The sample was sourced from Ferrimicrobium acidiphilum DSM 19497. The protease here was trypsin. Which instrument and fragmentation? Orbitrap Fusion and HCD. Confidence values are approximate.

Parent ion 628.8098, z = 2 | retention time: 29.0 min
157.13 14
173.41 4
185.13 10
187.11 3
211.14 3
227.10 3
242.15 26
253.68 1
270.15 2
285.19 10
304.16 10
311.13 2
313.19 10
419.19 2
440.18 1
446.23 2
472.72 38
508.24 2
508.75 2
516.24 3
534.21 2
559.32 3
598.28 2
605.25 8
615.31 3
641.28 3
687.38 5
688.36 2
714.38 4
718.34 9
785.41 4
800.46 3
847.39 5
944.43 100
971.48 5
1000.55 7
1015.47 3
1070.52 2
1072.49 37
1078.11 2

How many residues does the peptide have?
Length: 12 residues.

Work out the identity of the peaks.
y2	304.16
y3	419.19
y4	534.21
y5	605.25
y6	718.34
y8	944.43
y8++	472.72
y9	1015.47
y9++	508.24
y10	1072.49
b2	185.13
b3	242.15
b4	313.19
a2	157.13
a4	285.19
int(PE)	227.10
int(PELADD)	641.28

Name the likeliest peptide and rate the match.
AIGAPELADDER
Probability: 99%

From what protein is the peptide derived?
Succinyl-CoA:(R)-benzylsuccinate CoA-transferase subunit BbsF (bbsF3, A0A0D8FS23), residues 271 to 282.

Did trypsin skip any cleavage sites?
None.

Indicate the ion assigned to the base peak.
The ion y8 accounts for m/z 944.43: the last 8 residues (PELADDER), charge 1+.